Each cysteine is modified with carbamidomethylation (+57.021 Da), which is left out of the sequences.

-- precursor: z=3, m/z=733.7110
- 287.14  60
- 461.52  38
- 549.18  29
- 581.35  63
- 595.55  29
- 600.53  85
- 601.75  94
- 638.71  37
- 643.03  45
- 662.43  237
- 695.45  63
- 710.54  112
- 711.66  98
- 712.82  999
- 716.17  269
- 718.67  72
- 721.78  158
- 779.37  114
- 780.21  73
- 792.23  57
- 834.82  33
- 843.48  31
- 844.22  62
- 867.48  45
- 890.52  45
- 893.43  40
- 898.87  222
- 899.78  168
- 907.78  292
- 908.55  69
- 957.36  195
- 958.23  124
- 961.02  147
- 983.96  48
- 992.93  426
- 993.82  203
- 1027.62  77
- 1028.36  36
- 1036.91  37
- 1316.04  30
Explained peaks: 600.53 = y5, 710.54 = y13^2, 779.37 = y14^2 +H, 843.48 = y15^2 +E, 907.78 = y16^2 +Q, 957.36 = y17^2 +V, 638.71 = y17^3, 992.93 = y18^2 +A, 662.43 = y18^3, 287.14 = b3 +SQA, 898.87 = y16-H2O^2 or y16-NH3^2
ID: SQAVQEHASTNM[Oxidation]GLEAIIRK, 90%
Modified residues: oxidation on M12 | Calculated mass: 2198.1114 Da | Precursor error: -0.1 ppm | Bond coverage: 7 of 19 | Source protein: Nuclear receptor corepressor 2 (NCOR2, Q9Y618) | Taxon: Homo sapiens

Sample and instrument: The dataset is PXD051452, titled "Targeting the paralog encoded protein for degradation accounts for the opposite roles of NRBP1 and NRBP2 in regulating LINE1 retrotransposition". Sample from Homo sapiens. Sample details: strain: MCF-7; material: cells; extract: immunoprecipitate, in-gel trypsin digest. Protein cleavage by trypsin. The fragment scans are low resolution (about ±0.5 m/z).